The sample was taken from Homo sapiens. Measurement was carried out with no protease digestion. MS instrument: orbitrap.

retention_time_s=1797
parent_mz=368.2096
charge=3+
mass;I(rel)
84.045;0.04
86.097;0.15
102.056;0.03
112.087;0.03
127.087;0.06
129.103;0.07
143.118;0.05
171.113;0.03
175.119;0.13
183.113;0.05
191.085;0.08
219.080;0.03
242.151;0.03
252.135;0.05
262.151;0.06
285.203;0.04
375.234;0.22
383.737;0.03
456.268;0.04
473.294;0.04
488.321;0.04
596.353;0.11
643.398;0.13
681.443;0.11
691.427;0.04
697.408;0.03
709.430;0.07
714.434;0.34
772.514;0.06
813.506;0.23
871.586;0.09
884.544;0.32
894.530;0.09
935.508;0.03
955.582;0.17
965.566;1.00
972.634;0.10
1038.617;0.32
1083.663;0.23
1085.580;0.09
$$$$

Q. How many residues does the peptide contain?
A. 11 residues long.

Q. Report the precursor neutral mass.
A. The calculation (m/z − 1.00728) × 3 returns 1101.607 Da.

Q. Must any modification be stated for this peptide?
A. Yes. To be listed: oxidation on M1.

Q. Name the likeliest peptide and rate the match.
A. M[Oxidation]AAVAAVAARR
Assignment confidence: 0.99
Other candidates: none close

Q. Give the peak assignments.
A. 112.09 = imm R-NH3; 175.12 = y1; 191.09 = a2; 219.08 = b2; 242.15 = internal AAV; 456.27 = y4-NH3; 473.29 = y4; 643.40 = y6; 697.41 = y7-NH3; 714.43 = y7; 813.51 = y8; 884.54 = y9; 955.58 = y10

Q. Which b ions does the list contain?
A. b2.

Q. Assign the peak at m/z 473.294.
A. m/z 473.294 is identified as y4, representing the last 4 residues (AARR), charge 1+.

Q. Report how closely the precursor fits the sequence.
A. Expected m/z 368.2098; deviation -0.7 ppm.